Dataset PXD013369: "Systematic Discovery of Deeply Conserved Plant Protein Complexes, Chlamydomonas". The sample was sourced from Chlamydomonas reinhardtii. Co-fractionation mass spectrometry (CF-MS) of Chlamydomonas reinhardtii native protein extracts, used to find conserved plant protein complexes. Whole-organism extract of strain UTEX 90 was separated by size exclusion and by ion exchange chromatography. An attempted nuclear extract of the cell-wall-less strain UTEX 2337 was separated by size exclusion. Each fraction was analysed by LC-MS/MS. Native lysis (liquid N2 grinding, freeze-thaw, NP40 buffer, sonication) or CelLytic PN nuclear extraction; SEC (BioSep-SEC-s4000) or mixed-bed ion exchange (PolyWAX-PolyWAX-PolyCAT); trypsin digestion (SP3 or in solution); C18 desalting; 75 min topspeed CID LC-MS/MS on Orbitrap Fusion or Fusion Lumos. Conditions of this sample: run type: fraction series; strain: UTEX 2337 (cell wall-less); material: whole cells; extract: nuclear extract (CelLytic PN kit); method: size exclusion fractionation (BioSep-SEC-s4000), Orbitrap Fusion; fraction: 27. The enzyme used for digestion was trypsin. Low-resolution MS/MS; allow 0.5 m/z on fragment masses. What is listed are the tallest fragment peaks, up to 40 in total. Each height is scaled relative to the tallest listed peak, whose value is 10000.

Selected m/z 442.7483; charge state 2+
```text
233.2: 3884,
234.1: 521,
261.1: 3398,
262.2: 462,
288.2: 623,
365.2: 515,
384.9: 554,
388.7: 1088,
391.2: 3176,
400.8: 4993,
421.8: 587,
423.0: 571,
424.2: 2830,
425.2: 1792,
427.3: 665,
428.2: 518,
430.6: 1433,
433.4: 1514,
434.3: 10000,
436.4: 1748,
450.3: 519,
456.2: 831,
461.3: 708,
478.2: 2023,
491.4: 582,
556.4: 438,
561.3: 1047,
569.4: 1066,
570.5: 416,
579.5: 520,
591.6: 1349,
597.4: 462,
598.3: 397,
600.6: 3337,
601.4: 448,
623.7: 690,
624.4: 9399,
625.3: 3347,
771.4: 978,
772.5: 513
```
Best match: IFYSLNK 90%
Formula: C43H65N9O11
Bond coverage: 3 of 6
Organism: Chlamydomonas reinhardtii
Identified fragments: 233.2: a2, 261.1: y2 or b2, 424.2: b3, 461.3: y4, 624.4: y5, 625.3: y5 isotope, 771.4: y6, 772.5: y6 isotope